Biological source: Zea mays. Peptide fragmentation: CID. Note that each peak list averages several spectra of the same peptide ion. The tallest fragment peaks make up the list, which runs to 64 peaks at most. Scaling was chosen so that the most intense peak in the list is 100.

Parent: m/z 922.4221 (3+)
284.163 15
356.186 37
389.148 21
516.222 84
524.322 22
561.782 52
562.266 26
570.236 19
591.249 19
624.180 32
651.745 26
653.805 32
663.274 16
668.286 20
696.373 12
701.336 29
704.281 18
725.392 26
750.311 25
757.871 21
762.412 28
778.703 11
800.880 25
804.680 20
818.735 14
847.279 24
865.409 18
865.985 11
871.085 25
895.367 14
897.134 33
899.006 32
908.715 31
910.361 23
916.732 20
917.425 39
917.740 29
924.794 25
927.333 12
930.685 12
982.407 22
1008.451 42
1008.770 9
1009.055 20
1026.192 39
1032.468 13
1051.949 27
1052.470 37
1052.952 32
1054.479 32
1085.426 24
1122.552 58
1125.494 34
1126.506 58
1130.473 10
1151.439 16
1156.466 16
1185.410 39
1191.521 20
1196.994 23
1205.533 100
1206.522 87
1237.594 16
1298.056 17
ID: GGQIC(+57.02)FSC(+57.02)QQSLYNPDGQSNLHVR - fairly confident, 90%
Modified residues: carbamidomethylation on C5 and carbamidomethylation on C8
Calculated monoisotopic mass: 2764.2446 Da
Explained intensity: 33%
Bonds covered: 8 of 23
Annotated peaks: y4 (524.322), y6 +SN (725.392), y10 (1122.552), y10^2 (561.782), y17^2 (1008.451), y18^2 +S (1051.949), y19^2 +F (1125.494), y20^2 +C(+57.02) (1205.533), b4 (356.186), b5 +C(+57.02) (516.222), b6 +F (663.274), b7 +S (750.311), b8 +C(+57.02) (910.361), y20-17^2 (1196.994), prec-17^3 (916.732)